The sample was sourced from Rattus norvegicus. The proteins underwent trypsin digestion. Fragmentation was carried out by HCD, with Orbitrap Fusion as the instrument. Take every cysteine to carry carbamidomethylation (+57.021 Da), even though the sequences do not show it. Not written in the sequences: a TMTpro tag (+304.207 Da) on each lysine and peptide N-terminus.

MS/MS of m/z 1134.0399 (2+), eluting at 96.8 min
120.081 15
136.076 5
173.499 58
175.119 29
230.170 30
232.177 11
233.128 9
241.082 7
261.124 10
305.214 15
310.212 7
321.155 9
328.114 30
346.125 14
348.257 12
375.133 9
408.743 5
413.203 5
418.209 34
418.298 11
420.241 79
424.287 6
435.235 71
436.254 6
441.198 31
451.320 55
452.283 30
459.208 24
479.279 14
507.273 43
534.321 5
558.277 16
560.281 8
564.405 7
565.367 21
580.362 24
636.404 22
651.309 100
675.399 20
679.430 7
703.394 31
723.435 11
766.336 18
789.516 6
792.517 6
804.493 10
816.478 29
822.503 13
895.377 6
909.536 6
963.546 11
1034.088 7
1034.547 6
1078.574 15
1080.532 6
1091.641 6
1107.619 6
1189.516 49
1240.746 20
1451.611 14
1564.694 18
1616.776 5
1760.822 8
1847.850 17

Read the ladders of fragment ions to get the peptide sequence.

A precursor at m/z 1134.0399 with charge 2+ means a neutral mass of 2266.065 Da.

Reading from the C-terminal end, the y series starts at water plus a proton (19.018):
y1 175.119: +156.101 = R
y3 435.235: +260.116 = possibly L/I + M(+15.99), or P + Y (order not shown)
y5 651.309: +216.074 = possibly D + T, or E + S (order not shown)
y6 766.336: +115.027 = D
y7 895.377: +129.041 = E
y9 1189.516: +294.139 = possibly F + F
y11 1451.611: +262.095 = possibly D + F, or M + M (order not shown)
y12 1564.694: +113.083 = L/I
y14 1760.822: +196.128 = possibly P + V (order not shown)
y15 1847.850: +87.028 = S
Last y ion to whole peptide (MH+): 419.22 = D with the terminal +304.21

b ions: N-terminus first, starting mass one proton (1.007):
b1 420.241: +419.234 = D with the terminal +304.21
b2 507.273: +87.032 = S
b4 703.394: +196.121 = possibly P + V (order not shown)
b5 816.478: +113.084 = L/I
b6 963.546: +147.068 = F
b7 1078.574: +115.028 = D
b? 1616.776: +538.202 = a gap that this step does not resolve

These singly charged ions give only part of the sequence: DS{196.121}LFD{294.139}ED{216.074}{260.116}R. Leu and Ile weigh the same, so both are written L.

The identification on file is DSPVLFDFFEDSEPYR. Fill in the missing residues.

PV weighs 196.121, for the gap of 196.121.
FF weighs 294.137, for the gap of 294.139.
SE weighs 216.075, for the gap of 216.074.
PY weighs 260.116, for the gap of 260.116.
Total: 2266.075 Da calculated, 2266.065 Da from the precursor.

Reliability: 0.99
Ion assignments: 120.08: imm F, 136.08: imm Y, 175.12: y1, 233.13: int. PY-CO, 261.12: int. PY, 305.21: cleaved tag, 310.21: int. PVL, 321.16: y2-NH3, 418.21: y3-NH3, 420.24: b1, 435.24: y3, 479.28: a2, 507.27: b2, 651.31: y5, 675.40: a4, 703.39: b4, 766.34: y6, 816.48: b5, 895.38: y7, 963.55: b6, 1078.57: b7, 1189.52: y9, 1451.61: y11, 1564.69: y12, 1616.78: b11, 1760.82: y14, 1847.85: y15